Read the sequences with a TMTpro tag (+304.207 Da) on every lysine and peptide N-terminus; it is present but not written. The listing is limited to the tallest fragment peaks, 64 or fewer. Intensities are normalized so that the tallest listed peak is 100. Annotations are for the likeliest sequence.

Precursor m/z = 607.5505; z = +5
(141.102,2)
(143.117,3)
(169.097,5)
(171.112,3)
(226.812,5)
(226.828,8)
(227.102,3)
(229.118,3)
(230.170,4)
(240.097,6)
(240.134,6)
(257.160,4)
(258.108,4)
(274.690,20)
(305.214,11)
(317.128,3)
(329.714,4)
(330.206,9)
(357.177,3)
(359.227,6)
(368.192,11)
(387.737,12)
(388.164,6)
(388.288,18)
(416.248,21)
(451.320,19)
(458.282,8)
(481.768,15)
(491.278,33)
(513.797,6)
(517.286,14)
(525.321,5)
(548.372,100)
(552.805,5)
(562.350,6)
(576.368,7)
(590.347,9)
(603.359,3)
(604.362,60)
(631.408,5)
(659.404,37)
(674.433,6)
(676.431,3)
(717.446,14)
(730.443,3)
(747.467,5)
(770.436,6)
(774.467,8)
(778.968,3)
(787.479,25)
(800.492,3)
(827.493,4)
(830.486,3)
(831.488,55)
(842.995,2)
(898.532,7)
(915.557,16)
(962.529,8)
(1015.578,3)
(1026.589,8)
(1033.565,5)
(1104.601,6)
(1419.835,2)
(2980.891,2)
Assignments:
m/z 141.102: internal PA-28
m/z 143.117: internal LG-28
m/z 169.097: internal PA
m/z 171.112: internal LG
m/z 227.102: internal PE
m/z 229.118: internal VE
m/z 240.097: internal EQ-18
m/z 240.134: internal PAA
m/z 258.108: internal EQ
m/z 274.690: y2^2
m/z 305.214: cleaved tag
m/z 317.128: internal GGMA
m/z 330.206: y3-17^2
m/z 357.177: internal VEQ
m/z 368.192: internal PAAQ
m/z 451.320: y1
m/z 458.282: y6^2
m/z 491.278: b2
m/z 525.321: y9^3
m/z 548.372: y2
m/z 562.350: internal EK
m/z 576.368: a3
m/z 604.362: b3
m/z 659.404: y3-17
m/z 674.433: y7^2
m/z 676.431: y3
m/z 717.446: b4
m/z 730.443: y4-17
m/z 747.467: y4
m/z 774.467: b5
m/z 778.968: y9-17^2
m/z 787.479: y9^2
m/z 827.493: internal PEKPA
m/z 831.488: b6
m/z 842.995: y10-17^2
m/z 898.532: y6-17
m/z 915.557: y6
m/z 962.529: b7
m/z 1033.565: b8
m/z 1104.601: b9
Possible identities:
1. GEILGGMAAVEQPEKPAAQPK: 99%
Elemental formula: C116[13C]21H228N28[15N]6O39S | Mass error: +0.4 ppm | Backbone bonds with an ion: 15 of 20 | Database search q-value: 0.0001 | Precursor neutral mass: 3032.716 Da | Order taken from the database: G1-E2, V10-Q12, P13-E14, P16-A17

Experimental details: Proteins were digested with trypsin. Analysis was carried out on Orbitrap Fusion Lumos.